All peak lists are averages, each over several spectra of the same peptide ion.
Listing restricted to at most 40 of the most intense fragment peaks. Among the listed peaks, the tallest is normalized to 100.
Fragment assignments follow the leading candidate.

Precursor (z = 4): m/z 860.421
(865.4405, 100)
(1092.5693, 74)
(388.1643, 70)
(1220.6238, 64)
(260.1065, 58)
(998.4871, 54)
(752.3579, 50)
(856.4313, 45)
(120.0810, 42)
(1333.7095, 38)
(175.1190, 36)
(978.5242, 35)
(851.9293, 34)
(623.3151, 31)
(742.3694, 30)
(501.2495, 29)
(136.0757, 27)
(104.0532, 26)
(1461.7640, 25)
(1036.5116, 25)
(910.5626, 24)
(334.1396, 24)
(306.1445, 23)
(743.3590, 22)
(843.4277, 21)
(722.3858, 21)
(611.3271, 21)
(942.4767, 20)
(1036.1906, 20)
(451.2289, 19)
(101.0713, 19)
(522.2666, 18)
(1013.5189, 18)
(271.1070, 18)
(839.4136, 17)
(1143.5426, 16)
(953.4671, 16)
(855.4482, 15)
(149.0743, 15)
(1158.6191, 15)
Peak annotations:
175.1190 → y(1)
611.3271 → y(5)
742.3694 → y(6)
855.4482 → y(7)
942.4767 → y(8)
1013.5189 → y(9)
334.1396 → b(2)
101.0713 → a(1)
306.1445 → a(2)
104.0532 → immonium M
136.0757 → immonium Y
Candidate peptides:
* QY[Acetyl]ITALNIIHYMHDKYSYEASLMALHDR - highly likely, 90%
Modifications: acetylation on Y2
Molecular formula: C155H232N40O45S2
Calculated mass: 3437.6537 Da
Intensity explained: 20%
Protein: Formate acetyltransferase 1 (pflB, P09373)
Protein's organism: Escherichia coli
Residues the ladder does not order: Q1-Y2, I3-E19, A24-D27

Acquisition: This one is from Escherichia coli. Fragmented by HCD.